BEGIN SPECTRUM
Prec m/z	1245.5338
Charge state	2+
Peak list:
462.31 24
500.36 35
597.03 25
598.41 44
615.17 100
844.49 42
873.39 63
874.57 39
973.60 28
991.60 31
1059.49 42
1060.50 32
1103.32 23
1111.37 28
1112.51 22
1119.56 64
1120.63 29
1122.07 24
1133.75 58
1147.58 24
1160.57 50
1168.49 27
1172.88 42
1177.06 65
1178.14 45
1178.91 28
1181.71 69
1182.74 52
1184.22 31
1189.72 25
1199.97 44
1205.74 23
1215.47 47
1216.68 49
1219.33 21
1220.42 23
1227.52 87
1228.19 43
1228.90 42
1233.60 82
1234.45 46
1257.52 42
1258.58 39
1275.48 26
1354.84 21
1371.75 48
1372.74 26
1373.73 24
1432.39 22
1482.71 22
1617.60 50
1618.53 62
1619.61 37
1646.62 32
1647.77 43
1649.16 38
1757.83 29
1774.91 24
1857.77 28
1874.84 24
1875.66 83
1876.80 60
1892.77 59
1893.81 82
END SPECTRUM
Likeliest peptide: HSFQDTQFQNPTWC[+57.0215]DYC[+57.0215]KK
Chance of being right: 99%
Mods: carbamidomethylation on C14 and carbamidomethylation on C17
Calculated mass: 2489.0529 Da
Intensity explained: 59%
Bonds covered: 13 of 18
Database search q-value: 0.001
Protein match: PDZ domain-containing protein 8 (Pdzd8, B9EJ80)
Residues: 834-852
Residues the ladder does not order: F3-Q4, C14-D15, Y16-K19
Ions assigned: 615.17 -> b5 | 1875.66 -> y14 | 1893.81 -> b15 13C | 1233.60 -> b10 | 1177.06 -> y18^2 | 1119.56 -> b9 | 873.39 -> y6 | 1618.53 -> b13 13C | 1876.80 -> y14 13C | 1892.77 -> b15 | 1133.75 -> y17^2 | 1617.60 -> b13 | 1160.57 -> y8 | 1371.75 -> y10 | 1234.45 -> b10 13C | 598.41 -> y4 | 1257.52 -> y9 | 844.49 -> b7 | 1059.49 -> y7 | 874.57 -> y6 13C | 1258.58 -> y9 13C | 500.36 -> b4 | 1060.50 -> y7 13C | 1646.62 -> y12 | 991.60 -> b8 | 1757.83 -> y13-17 | 1120.63 -> b9 13C | 973.60 -> b8-18 | 1857.77 -> y14-18 | 1372.74 -> y10 13C | 1874.84 -> b15-18 | 1774.91 -> y13 | 1482.71 -> y11-17

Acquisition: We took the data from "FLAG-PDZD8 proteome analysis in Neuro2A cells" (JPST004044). Origin (species): Mus musculus. Sample details: strain: Neuro2A; material: cells; extract: FLAG immunoprecipitate. Digested with trypsin. The spectra were recorded on LTQ Orbitrap. The fragment scans are low resolution (about ±0.5 m/z).